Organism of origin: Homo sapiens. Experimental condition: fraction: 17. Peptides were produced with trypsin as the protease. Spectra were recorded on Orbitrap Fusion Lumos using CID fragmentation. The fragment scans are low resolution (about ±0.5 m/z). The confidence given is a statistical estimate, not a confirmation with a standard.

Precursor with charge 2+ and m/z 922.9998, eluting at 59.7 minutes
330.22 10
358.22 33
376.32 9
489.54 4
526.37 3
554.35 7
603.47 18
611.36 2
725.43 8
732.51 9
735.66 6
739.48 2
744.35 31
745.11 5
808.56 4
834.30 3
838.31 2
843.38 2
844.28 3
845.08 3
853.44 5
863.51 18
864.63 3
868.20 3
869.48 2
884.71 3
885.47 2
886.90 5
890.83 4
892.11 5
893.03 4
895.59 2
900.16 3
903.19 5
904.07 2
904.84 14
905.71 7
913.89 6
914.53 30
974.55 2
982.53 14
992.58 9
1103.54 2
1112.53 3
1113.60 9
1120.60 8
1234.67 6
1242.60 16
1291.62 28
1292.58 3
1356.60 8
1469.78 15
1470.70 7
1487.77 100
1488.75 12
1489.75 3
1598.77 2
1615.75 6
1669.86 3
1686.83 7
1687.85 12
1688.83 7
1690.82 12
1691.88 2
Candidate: [TMT6plex]-QPVGNQEMENLK[TMT6plex]
Conf.: confident
PTMs: a TMT 6/10/11-plex tag on the N-terminus and a TMT 6/10/11-plex tag on K12
Molecular formula: C73[13C]8H135N19[15N]2O25S
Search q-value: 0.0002
Protein: Golgin subfamily A member 3 (GOLGA3, Q08378)
Residues: 1279-1290
Residues whose order the peaks leave open: P2-V3
Annotated peaks:
330.22 10 a1
358.22 33 b1
376.32 9 y1
489.54 4 n/a
526.37 3 a3
554.35 7 b3
603.47 18 y3
611.36 2 b4
725.43 8 b5
732.51 9 y4
735.66 6 n/a
739.48 2 n/a
744.35 31 y11^2
745.11 5 n/a
808.56 4 n/a
834.30 3 n/a
838.31 2 n/a
843.38 2 n/a
844.28 3 n/a
845.08 3 n/a
853.44 5 b6
863.51 18 y5
864.63 3 y5 13C
868.20 3 n/a
869.48 2 n/a
884.71 3 n/a
885.47 2 n/a
886.90 5 n/a
890.83 4 n/a
892.11 5 n/a
893.03 4 n/a
895.59 2 n/a
900.16 3 n/a
903.19 5 n/a
904.07 2 n/a
904.84 14 n/a
905.71 7 n/a
913.89 6 n/a
914.53 30 n/a
974.55 2 y6-H2O
982.53 14 b7
992.58 9 y6
1103.54 2 y7-NH3
1112.53 3 n/a
1113.60 9 b8
1120.60 8 y7
1234.67 6 y8
1242.60 16 b9
1291.62 28 y9
1292.58 3 y9 13C
1356.60 8 b10
1469.78 15 b11
1470.70 7 n/a
1487.77 100 y11
1488.75 12 y11 13C
1489.75 3 n/a
1598.77 2 n/a
1615.75 6 n/a
1669.86 3 n/a
1686.83 7 n/a
1687.85 12 n/a
1688.83 7 n/a
1690.82 12 n/a
1691.88 2 n/a